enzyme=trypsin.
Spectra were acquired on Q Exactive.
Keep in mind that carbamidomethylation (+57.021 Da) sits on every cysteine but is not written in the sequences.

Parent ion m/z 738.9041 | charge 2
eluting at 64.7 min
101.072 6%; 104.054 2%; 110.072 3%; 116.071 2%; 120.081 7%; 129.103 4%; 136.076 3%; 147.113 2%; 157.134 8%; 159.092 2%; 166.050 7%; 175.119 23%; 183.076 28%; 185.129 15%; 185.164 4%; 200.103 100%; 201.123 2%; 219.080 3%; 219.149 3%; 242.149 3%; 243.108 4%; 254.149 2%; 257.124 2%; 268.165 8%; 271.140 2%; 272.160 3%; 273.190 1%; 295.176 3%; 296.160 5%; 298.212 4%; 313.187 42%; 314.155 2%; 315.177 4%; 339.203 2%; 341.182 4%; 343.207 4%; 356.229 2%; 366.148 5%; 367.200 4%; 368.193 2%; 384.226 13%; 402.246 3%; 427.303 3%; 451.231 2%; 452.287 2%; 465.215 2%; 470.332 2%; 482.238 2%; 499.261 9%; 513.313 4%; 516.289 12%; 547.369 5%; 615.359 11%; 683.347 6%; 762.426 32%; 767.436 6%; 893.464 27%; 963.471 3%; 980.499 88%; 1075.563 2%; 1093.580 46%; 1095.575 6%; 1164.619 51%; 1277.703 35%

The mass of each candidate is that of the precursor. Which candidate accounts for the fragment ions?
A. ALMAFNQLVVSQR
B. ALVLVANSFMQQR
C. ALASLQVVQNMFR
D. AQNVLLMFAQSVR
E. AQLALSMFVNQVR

Option E.

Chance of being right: 99%
Marked peaks: 175.12 y1 +R; 402.25 y3 +QV; 516.29 y4 +N; 615.36 y5 +V; 762.43 y6 +F; 893.46 y7 +M; 980.50 y8 +S; 1093.58 y9 +L; 1164.62 y10 +A; 1277.70 y11 +L; 200.10 b2 +AQ; 313.19 b3 +L; 384.23 b4 +A; 1075.56 b10; 499.26 y4-NH3; 963.47 y8-NH3; 482.24 y8-NH3 2+; 183.08 b2-NH3; 295.18 b3-H2O; 296.16 b3-NH3; 367.20 b4-NH3; 356.23 a4; 157.13 LA-CO internal; 185.13 LA internal; 201.12 LS internal; 219.08 SM internal; 242.15 QL internal; 243.11 NQ internal; 254.15 ALS-H2O internal; 272.16 ALS internal; 298.21 LAL internal; 366.15 SMF internal; 465.22 SMFV internal; 101.07 immonium Q; 104.05 immonium M; 120.08 immonium F